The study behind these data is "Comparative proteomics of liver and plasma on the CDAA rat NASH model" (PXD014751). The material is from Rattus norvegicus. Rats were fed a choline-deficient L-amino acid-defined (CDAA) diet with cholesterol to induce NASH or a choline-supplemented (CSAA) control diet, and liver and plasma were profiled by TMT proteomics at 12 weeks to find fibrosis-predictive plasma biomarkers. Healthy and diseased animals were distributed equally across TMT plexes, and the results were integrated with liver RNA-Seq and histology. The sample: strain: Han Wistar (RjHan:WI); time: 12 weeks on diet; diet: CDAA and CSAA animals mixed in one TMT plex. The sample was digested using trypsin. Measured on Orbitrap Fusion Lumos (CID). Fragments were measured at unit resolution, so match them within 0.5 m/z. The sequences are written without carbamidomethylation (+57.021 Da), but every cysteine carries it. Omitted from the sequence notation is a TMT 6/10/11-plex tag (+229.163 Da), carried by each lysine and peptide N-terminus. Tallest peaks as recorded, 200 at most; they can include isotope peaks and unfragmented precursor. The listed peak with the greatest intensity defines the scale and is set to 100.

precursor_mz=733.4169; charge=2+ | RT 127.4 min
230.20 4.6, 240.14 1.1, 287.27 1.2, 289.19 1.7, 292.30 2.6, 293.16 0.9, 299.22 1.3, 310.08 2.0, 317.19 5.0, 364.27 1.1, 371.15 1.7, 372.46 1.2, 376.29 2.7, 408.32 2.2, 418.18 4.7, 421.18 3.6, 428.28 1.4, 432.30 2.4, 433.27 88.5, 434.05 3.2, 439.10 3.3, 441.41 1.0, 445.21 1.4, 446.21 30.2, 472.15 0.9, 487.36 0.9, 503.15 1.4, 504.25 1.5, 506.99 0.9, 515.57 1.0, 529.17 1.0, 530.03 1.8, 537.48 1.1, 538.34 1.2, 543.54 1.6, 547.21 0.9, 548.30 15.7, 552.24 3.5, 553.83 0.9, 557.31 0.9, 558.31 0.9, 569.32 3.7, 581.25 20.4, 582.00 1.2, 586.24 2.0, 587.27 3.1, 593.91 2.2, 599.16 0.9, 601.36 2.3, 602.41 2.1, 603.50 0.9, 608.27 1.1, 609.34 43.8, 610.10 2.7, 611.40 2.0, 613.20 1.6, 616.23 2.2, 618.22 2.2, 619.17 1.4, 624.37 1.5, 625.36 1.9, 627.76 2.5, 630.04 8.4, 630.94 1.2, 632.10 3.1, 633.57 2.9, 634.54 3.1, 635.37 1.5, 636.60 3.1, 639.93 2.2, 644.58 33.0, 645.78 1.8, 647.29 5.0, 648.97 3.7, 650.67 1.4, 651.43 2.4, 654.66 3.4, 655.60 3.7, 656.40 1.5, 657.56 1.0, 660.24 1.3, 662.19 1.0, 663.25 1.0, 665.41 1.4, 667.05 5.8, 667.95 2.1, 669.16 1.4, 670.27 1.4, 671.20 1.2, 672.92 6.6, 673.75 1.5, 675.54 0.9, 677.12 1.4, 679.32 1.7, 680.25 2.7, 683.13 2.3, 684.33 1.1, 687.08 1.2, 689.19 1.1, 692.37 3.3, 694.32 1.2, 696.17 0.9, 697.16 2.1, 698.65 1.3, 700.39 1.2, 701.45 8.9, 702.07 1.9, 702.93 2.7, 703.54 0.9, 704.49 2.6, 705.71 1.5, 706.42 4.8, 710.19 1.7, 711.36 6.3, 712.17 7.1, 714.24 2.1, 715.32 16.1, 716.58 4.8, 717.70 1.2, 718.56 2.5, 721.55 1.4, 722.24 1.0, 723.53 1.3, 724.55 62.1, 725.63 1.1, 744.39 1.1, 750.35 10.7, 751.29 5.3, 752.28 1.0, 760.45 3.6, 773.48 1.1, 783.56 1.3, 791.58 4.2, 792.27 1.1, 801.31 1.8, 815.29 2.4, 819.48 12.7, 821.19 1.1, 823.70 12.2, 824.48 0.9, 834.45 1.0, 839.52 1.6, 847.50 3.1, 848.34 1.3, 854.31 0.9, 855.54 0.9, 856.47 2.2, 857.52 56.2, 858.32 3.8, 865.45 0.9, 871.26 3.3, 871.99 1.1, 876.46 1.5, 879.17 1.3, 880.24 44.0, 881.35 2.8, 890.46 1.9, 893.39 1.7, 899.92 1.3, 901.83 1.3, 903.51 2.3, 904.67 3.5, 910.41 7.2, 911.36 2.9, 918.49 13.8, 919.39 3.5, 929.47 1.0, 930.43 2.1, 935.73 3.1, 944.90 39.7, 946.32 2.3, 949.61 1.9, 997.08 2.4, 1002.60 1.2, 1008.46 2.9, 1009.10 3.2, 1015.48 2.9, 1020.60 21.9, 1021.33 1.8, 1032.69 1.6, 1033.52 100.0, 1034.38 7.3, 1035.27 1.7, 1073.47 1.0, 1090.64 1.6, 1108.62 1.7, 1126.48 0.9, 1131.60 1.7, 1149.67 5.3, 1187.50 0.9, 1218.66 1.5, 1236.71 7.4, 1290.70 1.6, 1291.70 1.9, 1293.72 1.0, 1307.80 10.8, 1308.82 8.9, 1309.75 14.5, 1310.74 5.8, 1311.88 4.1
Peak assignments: y1 +K (376.29), y2 +G (433.27), y3 +D (548.30), y4 +V (647.29), y5 +L (760.45), y6 +P (857.52), y7 +Y (1020.60), y8 +E (1149.67), b1 +S (317.19), b2 +E (446.21), b3 +Y (609.34), b4 +P (706.42), b5 +L (819.48), b6 +V (918.49), b7 +D (1033.52), b7-H2O (1015.48), a2 (418.18), a3 (581.25), parent-H2O++ (724.55), b6 iso1 (919.39), b7 iso1 (1034.38)
ID: SEYPLVDGK
Match confidence: 99%
Modifications: only the fixed ones; Precursor mass error: -2.6 ppm; Matched intensity: 48%; Bonds covered: 8 of 8; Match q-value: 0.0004; Source protein: Hydroxymethylglutaryl-CoA synthase, mitochondrial (Hmgcs2, P22791); Position in protein: 248-256; Species: Rattus norvegicus